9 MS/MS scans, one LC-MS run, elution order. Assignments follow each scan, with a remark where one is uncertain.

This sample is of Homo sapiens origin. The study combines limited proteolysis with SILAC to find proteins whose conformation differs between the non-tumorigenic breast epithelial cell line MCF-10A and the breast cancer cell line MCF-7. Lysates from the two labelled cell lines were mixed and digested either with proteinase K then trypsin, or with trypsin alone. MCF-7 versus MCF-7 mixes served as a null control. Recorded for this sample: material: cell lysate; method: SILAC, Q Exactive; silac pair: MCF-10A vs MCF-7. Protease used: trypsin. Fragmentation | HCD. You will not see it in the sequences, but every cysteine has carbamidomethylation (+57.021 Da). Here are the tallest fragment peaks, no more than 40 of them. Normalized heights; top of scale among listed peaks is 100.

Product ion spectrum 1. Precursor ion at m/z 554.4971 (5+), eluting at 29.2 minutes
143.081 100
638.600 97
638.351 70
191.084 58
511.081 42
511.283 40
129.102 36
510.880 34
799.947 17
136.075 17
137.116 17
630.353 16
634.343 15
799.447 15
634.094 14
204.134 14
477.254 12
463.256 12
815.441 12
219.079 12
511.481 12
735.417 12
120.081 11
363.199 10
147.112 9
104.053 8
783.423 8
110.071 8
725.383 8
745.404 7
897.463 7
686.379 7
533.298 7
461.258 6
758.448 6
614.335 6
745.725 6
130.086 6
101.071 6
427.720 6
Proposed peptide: SMPIRKDDEVQVVRGHYKGQQIGK
Est. probability: 0.90
Alternatives: n/a
Modified residues: none; Bond coverage: 8 of 23; Measured neutral mass: 2767.449 Da; Order taken from the database: S1-M2, P3-V10, V12-H16, G19-I22
Interpreted peaks:
143.081 100 unknown
638.600 97 unknown
638.351 70 unknown
191.084 58 a2
511.081 42 y22^5+i
511.283 40 y22^5+2i
129.102 36 y1-H2O
510.880 34 y22^5
799.947 17 y14^2+i
136.075 17 Y immonium
137.116 17 unknown
630.353 16 y6
634.343 15 unknown
799.447 15 y14^2
634.094 14 unknown
204.134 14 y2
477.254 12 unknown
463.256 12 unknown
815.441 12 unknown
219.079 12 b2
511.481 12 y22^5+3i
735.417 12 y13^2
120.081 11 unknown
363.199 10 unknown
147.112 9 y1
104.053 8 M immonium
783.423 8 unknown
110.071 8 H immonium
725.383 8 unknown
745.404 7 unknown
897.463 7 unknown
686.379 7 unknown
533.298 7 y14^3
461.258 6 y8^2
758.448 6 y7
614.335 6 unknown
745.725 6 unknown
130.086 6 y1-NH3
101.071 6 Q immonium
427.720 6 unknown

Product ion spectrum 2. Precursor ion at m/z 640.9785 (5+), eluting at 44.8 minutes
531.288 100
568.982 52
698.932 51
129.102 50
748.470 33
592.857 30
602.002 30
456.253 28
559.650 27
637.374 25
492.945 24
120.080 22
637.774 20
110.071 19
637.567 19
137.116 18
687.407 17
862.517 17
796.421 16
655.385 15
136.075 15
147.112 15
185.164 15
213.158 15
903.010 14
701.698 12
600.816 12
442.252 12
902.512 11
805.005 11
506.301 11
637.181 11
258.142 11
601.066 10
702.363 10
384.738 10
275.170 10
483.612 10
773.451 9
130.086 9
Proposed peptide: ALRDAKLDKSQIHDIVLVGGSTRIPKIQK at M+1
Est. probability: 0.90
Alternatives: n/a
Modified residues: none; Bond coverage: 12 of 28; Taxon: Homo sapiens; Measured neutral mass: 3199.856 Da (M+1 peak); Order taken from the database: A1-D4, A5-K6, S10-H13, L17-V18, G19-I27
Interpreted peaks:
531.288 100 b14^3
568.982 52 b15^3
698.932 51 y13^2
129.102 50 y1-H2O
748.470 33 y14^2
592.857 30 y11^2
602.002 30 b16^3
456.253 28 b4
559.650 27 unknown
637.374 25 parent-NH3^5
492.945 24 b13^3
120.080 22 unknown
637.774 20 unknown
110.071 19 H immonium
637.567 19 unknown
137.116 18 unknown
687.407 17 unknown
862.517 17 y16^2
796.421 16 b14^2
655.385 15 b6
136.075 15 unknown
147.112 15 y1
185.164 15 internal IV-CO
213.158 15 internal IV
903.010 14 b16^2+i
701.698 12 unknown
600.816 12 unknown
442.252 12 b8^2
902.512 11 b16^2
805.005 11 y15^2
506.301 11 b9^2
637.181 11 parent-H2O^5
258.142 11 y2-NH3
601.066 10 unknown
702.363 10 unknown
384.738 10 b7^2
275.170 10 y2
483.612 10 unknown
773.451 9 unknown
130.086 9 y1-NH3

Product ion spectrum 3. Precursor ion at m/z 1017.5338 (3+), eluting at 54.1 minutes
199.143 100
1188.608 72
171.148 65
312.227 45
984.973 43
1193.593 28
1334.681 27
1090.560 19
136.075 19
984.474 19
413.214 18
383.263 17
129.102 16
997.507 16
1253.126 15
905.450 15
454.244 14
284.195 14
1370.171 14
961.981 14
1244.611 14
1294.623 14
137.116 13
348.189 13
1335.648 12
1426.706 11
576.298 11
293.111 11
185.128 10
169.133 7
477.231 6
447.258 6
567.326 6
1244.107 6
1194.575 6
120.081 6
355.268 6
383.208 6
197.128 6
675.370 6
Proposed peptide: VVLAYEPVWAIGTGKTATPQQAQEVHEK
Est. probability: 0.90
Alternatives: n/a
Modified residues: none; Bond coverage: 12 of 27; Taxon: Homo sapiens; Measured neutral mass: 3049.580 Da; Order taken from the database: P7-V8, G12-A17, P19-V25, H26-K28
Interpreted peaks:
199.143 100 b2
1188.608 72 y22^2
171.148 65 a2
312.227 45 b3
984.973 43 unknown
1193.593 28 y10
1334.681 27 y24^2
1090.560 19 y20^2
136.075 19 Y immonium
984.474 19 unknown
413.214 18 y3
383.263 17 b4
129.102 16 y1-H2O
997.507 16 y19^2
1253.126 15 y23^2
905.450 15 y17^2
454.244 14 internal PVWA
284.195 14 internal VLA
1370.171 14 y25^2
961.981 14 y18^2
1244.611 14 y23-NH3^2
1294.623 14 y11
137.116 13 unknown
348.189 13 internal LAY
1335.648 12 unknown
1426.706 11 y26^2
576.298 11 unknown
293.111 11 internal YE
185.128 10 internal LA
169.133 7 internal PV-CO
477.231 6 internal LAYE
447.258 6 internal VLAY
567.326 6 internal PVWAI
1244.107 6 y23-H2O^2
1194.575 6 unknown
120.081 6 unknown
355.268 6 a4
383.208 6 internal PVW
197.128 6 internal PV
675.370 6 b6

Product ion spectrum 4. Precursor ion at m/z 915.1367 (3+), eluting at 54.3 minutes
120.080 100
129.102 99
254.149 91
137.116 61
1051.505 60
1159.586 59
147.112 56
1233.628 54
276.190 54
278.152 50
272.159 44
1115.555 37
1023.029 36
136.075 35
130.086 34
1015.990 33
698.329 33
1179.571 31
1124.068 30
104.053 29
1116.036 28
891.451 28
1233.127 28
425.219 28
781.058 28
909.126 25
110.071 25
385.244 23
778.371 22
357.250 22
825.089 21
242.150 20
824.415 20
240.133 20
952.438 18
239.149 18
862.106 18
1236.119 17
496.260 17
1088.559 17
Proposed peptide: ASLIQKAKLAEQAERYEDMAAFMK at M+1
Est. probability: 0.90
Alternatives: n/a
Modified residues: none; Bond coverage: 12 of 23; Taxon: Homo sapiens; Measured neutral mass: 2742.388 Da (M+1 peak); Order taken from the database: A1-S2, K8-D18
Interpreted peaks:
120.080 100 F immonium
129.102 99 y1-H2O
254.149 91 b3-H2O
137.116 61 unknown
1051.505 60 y18^2
1159.586 59 b21^2
147.112 56 y1
1233.628 54 b22^2+i
276.190 54 unknown
278.152 50 y2
272.159 44 b3
1115.555 37 y19^2
1023.029 36 b18^2
136.075 35 Y immonium
130.086 34 y1-NH3
1015.990 33 y17^2
698.329 33 y6
1179.571 31 y20^2
1124.068 30 b20^2
104.053 29 M immonium
1116.036 28 unknown
891.451 28 unknown
1233.127 28 b22^2
425.219 28 y3
781.058 28 unknown
909.126 25 parent-NH3^3
110.071 25 unknown
385.244 23 b4
778.371 22 unknown
357.250 22 a4
825.089 21 unknown
242.150 20 internal IQ
824.415 20 y21^3
240.133 20 unknown
952.438 18 unknown
239.149 18 unknown
862.106 18 y22^3
1236.119 17 y21^2
496.260 17 y4
1088.559 17 b19^2

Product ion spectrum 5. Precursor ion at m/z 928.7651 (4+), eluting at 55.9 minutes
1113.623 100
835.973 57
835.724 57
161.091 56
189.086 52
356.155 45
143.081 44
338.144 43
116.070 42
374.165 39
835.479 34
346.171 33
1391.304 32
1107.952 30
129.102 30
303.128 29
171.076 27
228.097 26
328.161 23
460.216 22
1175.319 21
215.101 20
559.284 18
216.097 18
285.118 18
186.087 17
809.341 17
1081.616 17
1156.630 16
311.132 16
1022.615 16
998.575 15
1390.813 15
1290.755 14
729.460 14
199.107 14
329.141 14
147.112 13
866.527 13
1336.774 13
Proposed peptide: STGGAPTFNVTVTKTDKTLVLLMGKEGVHGGLINKK
Est. probability: 0.90
Alternatives: n/a
Modified residues: none; Bond coverage: 11 of 35; Taxon: Homo sapiens; Measured neutral mass: 3711.031 Da; Order taken from the database: S1-T2, P6-F8, N9-V10, T11-V12, T13-M23, G24-E26, G27-V28, G30-K35
Interpreted peaks:
1113.623 100 y31^3
835.973 57 unknown
835.724 57 unknown
161.091 56 a2
189.086 52 b2
356.155 45 b5-H2O
143.081 44 unknown
338.144 43 unknown
116.070 42 unknown
374.165 39 b5
835.479 34 unknown
346.171 33 a5
1391.304 32 y26^2+i
1107.952 30 unknown
129.102 30 y1-H2O
303.128 29 b4
171.076 27 b2-H2O
228.097 26 b3-H2O
328.161 23 unknown
460.216 22 internal PTFN
1175.319 21 y34^3
215.101 20 unknown
559.284 18 internal PTFNV
216.097 18 internal TGG
285.118 18 b4-H2O
186.087 17 internal GGA
809.341 17 unknown
1081.616 17 unknown
1156.630 16 unknown
311.132 16 unknown
1022.615 16 y10
998.575 15 y28^3
1390.813 15 y26^2
1290.755 14 y24^2
729.460 14 y7
199.107 14 internal PT
329.141 14 unknown
147.112 13 y1
866.527 13 y8
1336.774 13 y13

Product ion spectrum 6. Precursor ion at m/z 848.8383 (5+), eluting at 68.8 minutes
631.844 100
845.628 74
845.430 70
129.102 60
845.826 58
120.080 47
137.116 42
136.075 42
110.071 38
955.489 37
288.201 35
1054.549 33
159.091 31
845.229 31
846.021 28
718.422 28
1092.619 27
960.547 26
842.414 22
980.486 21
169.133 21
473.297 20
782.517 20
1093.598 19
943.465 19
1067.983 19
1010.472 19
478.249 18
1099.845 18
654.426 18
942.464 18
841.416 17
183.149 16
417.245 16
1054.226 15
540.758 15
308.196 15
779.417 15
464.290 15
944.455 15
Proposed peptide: RGILTLKYPIEHGIITNWDDMEKIWHHTFYN(deam)ELR
Est. probability: 0.55
Alternatives: RGILTLKYPIEHGIITNWDDMEKIWHHTFYNELR at M+1 0.30
Either deamidation, or the instrument picked a heavier isotope.
Measured neutral mass: 4239.155 Da
Interpreted peaks for the first candidate:
631.844 100 unknown
845.628 74 parent-NH3^5+i
845.430 70 parent-NH3^5
129.102 60 unknown
845.826 58 parent-NH3^5+2i
120.080 47 F immonium
137.116 42 unknown
136.075 42 Y immonium
110.071 38 H immonium
955.489 37 unknown
288.201 35 y2
1054.549 33 unknown
159.091 31 W immonium
845.229 31 parent-H2O^5
846.021 28 parent-NH3^5+3i
718.422 28 unknown
1092.619 27 unknown
960.547 26 b17^2
842.414 22 y6
980.486 21 unknown
169.133 21 unknown
473.297 20 b8^2
782.517 20 b7
1093.598 19 unknown
943.465 19 y7
1067.983 19 y16^2
1010.472 19 y15^2
478.249 18 unknown
1099.845 18 unknown
654.426 18 b6
942.464 18 unknown
841.416 17 unknown
183.149 16 unknown
417.245 16 y3
1054.226 15 b26^3
540.758 15 y8^2
308.196 15 unknown
779.417 15 b20^3
464.290 15 b8-H2O^2
944.455 15 y14-NH3^2

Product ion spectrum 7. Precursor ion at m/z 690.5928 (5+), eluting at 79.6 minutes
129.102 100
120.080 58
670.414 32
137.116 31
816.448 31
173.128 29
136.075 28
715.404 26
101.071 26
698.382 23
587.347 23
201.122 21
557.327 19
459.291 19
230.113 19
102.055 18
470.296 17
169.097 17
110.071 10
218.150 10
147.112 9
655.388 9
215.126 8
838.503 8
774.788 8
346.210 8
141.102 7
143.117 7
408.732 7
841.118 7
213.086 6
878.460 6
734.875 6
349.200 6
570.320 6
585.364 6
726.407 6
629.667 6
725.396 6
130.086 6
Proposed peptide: TVKEVLPALENNKEQIQKIIETLTQQLQAK at M+1
Est. probability: 0.85
Alternatives: n/a
Modified residues: none; Bond coverage: 11 of 29; Taxon: Homo sapiens; Measured neutral mass: 3447.928 Da (M+1 peak); Order taken from the database: T1-V2, K3-V5, P7-A8, L9-L23
Interpreted peaks:
129.102 100 y1-H2O
120.080 58 unknown
670.414 32 b6
137.116 31 unknown
816.448 31 y7
173.128 29 a2
136.075 28 unknown
715.404 26 y6
101.071 26 Q immonium
698.382 23 y6-NH3
587.347 23 y5
201.122 21 b2
557.327 19 b5
459.291 19 y4
230.113 19 unknown
102.055 18 E immonium
470.296 17 internal KEVL
169.097 17 unknown
110.071 10 unknown
218.150 10 y2
147.112 9 y1
655.388 9 unknown
215.126 8 unknown
838.503 8 b8
774.788 8 unknown
346.210 8 y3
141.102 7 unknown
143.117 7 unknown
408.732 7 y7^2
841.118 7 unknown
213.086 6 unknown
878.460 6 unknown
734.875 6 unknown
349.200 6 unknown
570.320 6 y5-NH3
585.364 6 unknown
726.407 6 unknown
629.667 6 unknown
725.396 6 unknown
130.086 6 y1-NH3

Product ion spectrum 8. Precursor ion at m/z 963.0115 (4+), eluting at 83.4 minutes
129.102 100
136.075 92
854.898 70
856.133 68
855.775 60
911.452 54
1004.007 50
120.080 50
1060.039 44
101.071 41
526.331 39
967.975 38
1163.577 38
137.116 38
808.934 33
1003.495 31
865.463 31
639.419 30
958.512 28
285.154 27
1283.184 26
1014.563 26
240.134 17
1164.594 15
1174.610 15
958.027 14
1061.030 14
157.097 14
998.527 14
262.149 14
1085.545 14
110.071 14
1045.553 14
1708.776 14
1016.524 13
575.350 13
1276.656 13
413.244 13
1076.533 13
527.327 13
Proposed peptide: GVQKILQDYKSLQDIIAILGMDELSEEDKLTVSR at M+1
Est. probability: 0.80
Alternatives: GVQKILQDYKSLQ(deam)DIIAILGMDELSEEDKLTVSR 0.10
Either deamidation, or the instrument picked a heavier isotope.
Taxon: Homo sapiens; Measured neutral mass: 3848.017 Da (M+1 peak)
Interpreted peaks for the first candidate:
129.102 100 a2
136.075 92 Y immonium
854.898 70 y15^2
856.133 68 unknown
855.775 60 unknown
911.452 54 y16^2
1004.007 50 unknown
120.080 50 unknown
1060.039 44 y19^2
101.071 41 Q immonium
526.331 39 b5
967.975 38 y17^2
1163.577 38 y10
137.116 38 unknown
808.934 33 b14^2
1003.495 31 y18^2
865.463 31 b15^2
639.419 30 b6
958.512 28 parent-NH3^4
285.154 27 b3
1283.184 26 unknown
1014.563 26 unknown
240.134 17 unknown
1164.594 15 unknown
1174.610 15 unknown
958.027 14 unknown
1061.030 14 unknown
157.097 14 b2
998.527 14 unknown
262.149 14 y2
1085.545 14 unknown
110.071 14 unknown
1045.553 14 b9
1708.776 14 y15
1016.524 13 unknown
575.350 13 y5
1276.656 13 y11
413.244 13 b4
1076.533 13 y9
527.327 13 unknown

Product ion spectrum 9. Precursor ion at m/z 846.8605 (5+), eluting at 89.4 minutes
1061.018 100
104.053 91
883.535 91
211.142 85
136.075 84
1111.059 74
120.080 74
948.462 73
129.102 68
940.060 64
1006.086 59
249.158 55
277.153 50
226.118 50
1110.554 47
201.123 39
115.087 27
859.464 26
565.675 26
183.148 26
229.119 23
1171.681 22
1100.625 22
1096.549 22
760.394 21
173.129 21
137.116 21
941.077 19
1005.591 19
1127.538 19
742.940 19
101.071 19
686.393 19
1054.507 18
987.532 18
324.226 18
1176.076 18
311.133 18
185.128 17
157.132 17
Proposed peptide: LYIDSYEKDVAKINQDPQVMLAPLISIALKVSQLQER at M+1
Est. probability: 0.90
Alternatives: n/a
Modified residues: none; Bond coverage: 14 of 36; Taxon: Homo sapiens; Measured neutral mass: 4229.266 Da (M+1 peak); Order taken from the database: L1-Y2, I3-D9, V10-D16, P17-Q18, P23-L24, S26-I27, L29-K30, S32-R37
Interpreted peaks:
1061.018 100 b18^2
104.053 91 M immonium
883.535 91 y16^2
211.142 85 internal PL
136.075 84 Y immonium
1111.059 74 b19^2+i
120.080 74 unknown
948.462 73 b16^2
129.102 68 unknown
940.060 64 y17^2
1006.086 59 y18^2+i
249.158 55 a2
277.153 50 b2
226.118 50 internal PQ
1110.554 47 b19^2
201.123 39 internal IS
115.087 27 unknown
859.464 26 y7
565.675 26 y15^3
183.148 26 internal PL-CO
229.119 23 internal ID
1171.681 22 y10
1100.625 22 y9
1096.549 22 unknown
760.394 21 y6
173.129 21 internal IS-CO
137.116 21 unknown
941.077 19 unknown
1005.591 19 y18^2
1127.538 19 b9
742.940 19 y13^2
101.071 19 Q immonium
686.393 19 y12^2
1054.507 18 unknown
987.532 18 unknown
324.226 18 internal PLI
1176.076 18 b20^2
311.133 18 unknown
185.128 17 internal LA
157.132 17 internal LA-CO